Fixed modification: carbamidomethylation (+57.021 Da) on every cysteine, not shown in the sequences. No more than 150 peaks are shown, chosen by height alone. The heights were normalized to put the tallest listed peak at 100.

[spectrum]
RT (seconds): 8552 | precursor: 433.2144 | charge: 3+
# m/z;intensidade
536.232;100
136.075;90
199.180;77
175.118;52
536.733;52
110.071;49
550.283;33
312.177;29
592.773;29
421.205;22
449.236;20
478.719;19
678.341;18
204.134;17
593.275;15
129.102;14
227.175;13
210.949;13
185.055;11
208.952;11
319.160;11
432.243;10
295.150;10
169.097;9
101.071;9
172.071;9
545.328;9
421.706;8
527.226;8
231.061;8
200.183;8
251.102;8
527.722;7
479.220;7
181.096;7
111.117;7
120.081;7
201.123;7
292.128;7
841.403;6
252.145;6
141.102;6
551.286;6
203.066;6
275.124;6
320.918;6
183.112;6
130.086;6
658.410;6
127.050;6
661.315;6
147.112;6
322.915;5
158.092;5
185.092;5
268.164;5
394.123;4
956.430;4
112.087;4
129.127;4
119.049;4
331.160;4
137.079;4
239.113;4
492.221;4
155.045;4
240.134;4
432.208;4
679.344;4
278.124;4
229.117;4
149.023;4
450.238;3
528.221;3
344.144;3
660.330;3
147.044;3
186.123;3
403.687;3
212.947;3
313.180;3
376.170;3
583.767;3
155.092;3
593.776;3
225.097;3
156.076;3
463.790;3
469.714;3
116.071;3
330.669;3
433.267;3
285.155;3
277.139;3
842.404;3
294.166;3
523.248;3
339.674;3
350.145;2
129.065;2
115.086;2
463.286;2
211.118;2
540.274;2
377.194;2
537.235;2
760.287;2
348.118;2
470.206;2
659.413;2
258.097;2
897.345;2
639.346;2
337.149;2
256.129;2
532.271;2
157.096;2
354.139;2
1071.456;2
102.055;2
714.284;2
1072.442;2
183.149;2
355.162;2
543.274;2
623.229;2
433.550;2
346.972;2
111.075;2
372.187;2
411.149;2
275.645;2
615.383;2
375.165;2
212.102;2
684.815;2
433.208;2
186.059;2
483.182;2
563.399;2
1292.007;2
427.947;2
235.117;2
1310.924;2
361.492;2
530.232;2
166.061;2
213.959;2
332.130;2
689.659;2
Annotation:
m/z 175.118: y1
m/z 312.177: y2
m/z 449.236: y3
m/z 550.283: y4
m/z 275.645: y4++
m/z 678.341: y5
m/z 339.674: y5++
m/z 841.403: y6
m/z 421.205: y6++
m/z 956.430: y7
m/z 478.719: y7++
m/z 1071.456: y8
m/z 536.232: y8++
m/z 592.773: y9++
m/z 227.175: b2
m/z 158.092: y1-NH3
m/z 294.166: y2-H2O
m/z 295.150: y2-NH3
m/z 532.271: y4-H2O
m/z 660.330: y5-H2O
m/z 661.315: y5-NH3
m/z 330.669: y5-H2O++
m/z 331.160: y5-NH3++
m/z 469.714: y7-H2O++
m/z 470.206: y7-NH3++
m/z 527.226: y8-H2O++
m/z 583.767: y9-H2O++
m/z 199.180: a2
m/z 201.123: int(ID-CO)
m/z 203.066: int(DD-CO)
m/z 211.118: int(TH-CO)
m/z 229.117: int(ID)
m/z 231.061: int(DD)
m/z 239.113: int(TH)
m/z 275.124: int(HH)
m/z 292.128: int(YQ)
m/z 344.144: int(IDD)
m/z 376.170: int(THH)
m/z 394.123: int(DDY)
m/z 530.232: int(YQTH)
m/z 101.071: imm. Q
m/z 110.071: imm. H
m/z 112.087: imm. R-NH3
m/z 136.075: imm. Y
m/z 111.075: imm. H isotope
m/z 137.079: imm. Y isotope
m/z 200.183: a2 isotope
m/z 313.180: y2 isotope
m/z 421.706: y6++ isotope
m/z 450.238: y3 isotope
m/z 479.220: y7++ isotope
m/z 536.733: y8++ isotope
m/z 537.235: y8++ 2nd isotope
m/z 551.286: y4 isotope
m/z 593.275: y9++ isotope
m/z 593.776: y9++ 2nd isotope
m/z 679.344: y5 isotope
m/z 842.404: y6 isotope
Best hit: LIDDYQTHHR
Probability correct: 99%
Mods: none
Molecular formula: C56H84N18O18
Precursor mass error: +0.2 ppm
Explained intensity: 69%
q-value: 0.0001
Source protein: Bm4518 (bma-tmed-12, A0A0K0JF10)
Organism: Brugia malayi
Stretches of unproven order: none

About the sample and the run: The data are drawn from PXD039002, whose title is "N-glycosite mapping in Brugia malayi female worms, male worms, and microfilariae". Species sampled: Brugia malayi. Experimental condition: material: whole worms; time: adult male; treatment: PNGase F deglycosylation in 18O water; extract: total tryptic peptides (no enrichment). Protease: trypsin. The peptides were measured on Q Exactive.